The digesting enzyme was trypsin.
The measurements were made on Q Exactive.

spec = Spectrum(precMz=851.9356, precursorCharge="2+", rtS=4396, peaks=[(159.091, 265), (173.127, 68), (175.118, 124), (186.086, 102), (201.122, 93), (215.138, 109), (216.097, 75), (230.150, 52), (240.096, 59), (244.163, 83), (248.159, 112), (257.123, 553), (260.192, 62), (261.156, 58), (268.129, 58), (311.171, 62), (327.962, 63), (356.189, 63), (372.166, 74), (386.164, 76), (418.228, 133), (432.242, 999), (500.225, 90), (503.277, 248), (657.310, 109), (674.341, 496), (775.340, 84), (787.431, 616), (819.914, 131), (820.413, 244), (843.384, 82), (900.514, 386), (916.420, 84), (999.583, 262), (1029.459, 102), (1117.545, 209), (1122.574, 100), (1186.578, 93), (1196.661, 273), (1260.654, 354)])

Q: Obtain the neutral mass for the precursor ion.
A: 1701.857 Da; that is (m/z − 1.00728) times 2.

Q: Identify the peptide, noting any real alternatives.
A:
#1 AGQWGGM[Oxidation]VILGNAPSTK [firm]

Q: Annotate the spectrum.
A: imm W = 159.091, int GQ = 186.086, y2-H2O = 230.150, b3-NH3 = 240.096, y2 = 248.159, b3 = 257.123, int LGNA = 356.189, int GQW = 372.166, y4 = 432.242, b5 = 500.225, y5 = 503.277, y7-NH3 = 657.310, y7 = 674.341, y8 = 787.431, y9 = 900.514, b9 = 916.420, y10 = 999.583, y13-CH4SO = 1196.661, y13 = 1260.654

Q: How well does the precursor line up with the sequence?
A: That is an error of +3.4 ppm, since the calculated m/z is 851.9327.

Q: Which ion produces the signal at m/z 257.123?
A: The annotation at m/z 257.123 is b3, which stands for the first 3 residues (AGQ), charge 1+.